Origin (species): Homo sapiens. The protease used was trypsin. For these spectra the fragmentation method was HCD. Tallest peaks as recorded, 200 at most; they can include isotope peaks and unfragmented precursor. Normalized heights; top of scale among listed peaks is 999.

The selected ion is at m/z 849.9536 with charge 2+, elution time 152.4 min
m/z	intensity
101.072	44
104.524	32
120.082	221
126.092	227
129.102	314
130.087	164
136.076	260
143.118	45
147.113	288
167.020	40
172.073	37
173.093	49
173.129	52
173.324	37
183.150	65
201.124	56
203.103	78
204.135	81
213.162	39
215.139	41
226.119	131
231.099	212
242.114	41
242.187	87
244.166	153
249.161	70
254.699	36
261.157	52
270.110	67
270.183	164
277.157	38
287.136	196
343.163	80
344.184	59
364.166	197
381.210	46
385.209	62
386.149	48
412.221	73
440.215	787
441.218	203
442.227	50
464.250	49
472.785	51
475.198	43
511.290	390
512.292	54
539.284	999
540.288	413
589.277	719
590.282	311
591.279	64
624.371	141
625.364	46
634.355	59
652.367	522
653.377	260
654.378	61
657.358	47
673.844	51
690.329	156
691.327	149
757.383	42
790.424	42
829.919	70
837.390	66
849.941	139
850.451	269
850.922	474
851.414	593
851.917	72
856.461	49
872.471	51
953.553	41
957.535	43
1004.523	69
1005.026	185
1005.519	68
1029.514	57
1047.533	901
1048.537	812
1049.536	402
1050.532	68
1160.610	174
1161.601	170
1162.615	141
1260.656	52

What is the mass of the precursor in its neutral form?
1697.893 Da, i.e. (m/z − 1.00728) × 2.

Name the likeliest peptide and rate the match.
[Acetyl]-PGDKVIPLFTPQC[Carbamidomethyl]GK
ID confidence: very strong, 98%

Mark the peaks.
147.113 = y1 +K; 204.135 = y2 +G; 364.166 = y3 +C[Carbamidomethyl]; 589.277 = y5 +PQ; 690.329 = y6 +T; 837.390 = y7 +F; 1047.533 = y9 +PL; 1160.610 = y10 +I; 440.215 = b4; 539.284 = b5 +V; 652.367 = b6 +I; 129.102 = y1-H2O; 130.087 = y1-NH3; 475.198 = y4-NH3; 1029.514 = y9-H2O; 634.355 = b6-H2O; 412.221 = a4; 511.290 = a5; 624.371 = a6; 213.162 = internal VI; 226.119 = internal PQ; 386.149 = internal PQC[Carbamidomethyl]; 101.072 = imm. Q; 120.082 = imm. F; 441.218 = b4 M+1; 512.292 = a5 M+1; 540.288 = b5 M+1; 590.282 = y5 M+1; 653.377 = b6 M+1; 654.378 = b6 M+2; 1048.537 = y9 M+1; 1049.536 = y9 M+2; 1050.532 = y9 M+3

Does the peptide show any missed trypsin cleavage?
1 altogether: after K4.